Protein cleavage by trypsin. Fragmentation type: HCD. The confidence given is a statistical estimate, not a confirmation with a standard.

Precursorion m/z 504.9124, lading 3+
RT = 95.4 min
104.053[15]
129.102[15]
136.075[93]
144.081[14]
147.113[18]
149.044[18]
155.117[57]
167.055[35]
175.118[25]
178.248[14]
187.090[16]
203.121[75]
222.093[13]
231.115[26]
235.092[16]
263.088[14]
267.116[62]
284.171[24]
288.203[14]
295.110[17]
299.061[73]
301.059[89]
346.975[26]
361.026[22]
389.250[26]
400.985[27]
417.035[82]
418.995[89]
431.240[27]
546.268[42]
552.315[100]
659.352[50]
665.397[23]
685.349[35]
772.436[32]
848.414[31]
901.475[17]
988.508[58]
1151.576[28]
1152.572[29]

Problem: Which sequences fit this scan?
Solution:
1) VMMYSEILDFHK (confident, 99%)

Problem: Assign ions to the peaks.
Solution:
m/z 136.075: immonium Y
m/z 203.121: a2
m/z 988.508: y8
m/z 659.352: y5
m/z 546.268: y4
m/z 772.436: y6
m/z 1152.572: y9 isotope
m/z 1151.576: y9
m/z 431.240: y3
m/z 231.115: b2
m/z 284.171: y2
m/z 147.113: y1
m/z 901.475: y7
m/z 129.102: y1-H2O
m/z 104.053: immonium M